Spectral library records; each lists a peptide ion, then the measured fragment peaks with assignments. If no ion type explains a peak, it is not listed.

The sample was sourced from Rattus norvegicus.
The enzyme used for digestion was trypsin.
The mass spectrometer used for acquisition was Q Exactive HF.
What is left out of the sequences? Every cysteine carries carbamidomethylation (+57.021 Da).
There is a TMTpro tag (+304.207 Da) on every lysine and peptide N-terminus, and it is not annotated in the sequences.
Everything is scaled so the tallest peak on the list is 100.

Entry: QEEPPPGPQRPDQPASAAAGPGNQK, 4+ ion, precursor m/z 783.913
  155.081:8 [internal PG]
  216.098:7 [internal DQ-CO]
  244.093:15 [internal DQ]
  269.125:7 [internal PGN]
  305.214:10 [intact tag]
  433.273:12 [b1]
  451.320:45 [y1]
  562.315:16 [b2]
  562.352:9 [y2-NH3]
  579.378:22 [y2]
  663.363:6 [a3]
  691.358:100 [b3]
  693.422:15 [y3]
  733.417:7 [y4-NH3]
  750.443:19 [y4]
  788.411:20 [b4]
  830.469:25 [y5-NH3]
  847.495:86 [y5]
  887.490:16 [y6-NH3]
  904.517:44 [y6]
  975.554:11 [y7]
  1070.537:9 [b18-H2O²⁺]
  1420.751:7 [b10]
  1632.830:44 [b12]
  1760.888:70 [b13]
  1900.984:6 [a15]
  1928.978:19 [b15]
  1998.001:20 [b16-H2O]
  2016.009:25 [b16]
  2069.039:12 [b17-H2O]
  2087.046:44 [b17]
  2130.090:8 [a18]
  2158.085:55 [b18]
  2201.127:7 [a19]
  2229.124:44 [b19]
  2268.128:5 [b20-H2O]
  2286.143:52 [b20]
  2422.206:6 [b22-H2O]
Match confidence: 99%

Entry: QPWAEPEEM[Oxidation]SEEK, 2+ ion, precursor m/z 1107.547
  256.144:3 [internal PW-CO]
  284.139:5 [internal PW]
  305.214:12 [intact tag]
  355.177:4 [internal PWA]
  405.278:18 [a1]
  433.273:100 [b1]
  451.320:17 [y1]
  484.219:7 [internal PWAE]
  530.326:3 [b2]
  580.362:10 [y2]
  688.410:8 [a3]
  709.405:6 [y3]
  716.405:16 [b3]
  759.448:3 [a4]
  787.442:19 [b4]
  796.437:12 [y4]
  879.474:9 [y5-CH4SO]
  888.491:5 [a5]
  916.484:38 [b5]
  943.473:4 [y5]
  1008.516:6 [y6-CH4SO]
  1072.516:3 [y6]
  1142.580:3 [b7]
  1234.613:54 [y8-CH4SO]
  1271.624:4 [b8]
  1280.600:3 [y8-H2O]
  1298.611:34 [y8]
  1363.653:10 [y9-CH4SO]
  1409.644:2 [y9-H2O]
  1427.655:5 [y9]
  1434.694:10 [y10-CH4SO]
  1498.692:5 [y10]
  1717.825:36 [y12-CH4SO]
  1781.821:21 [y12]
Match confidence: 99%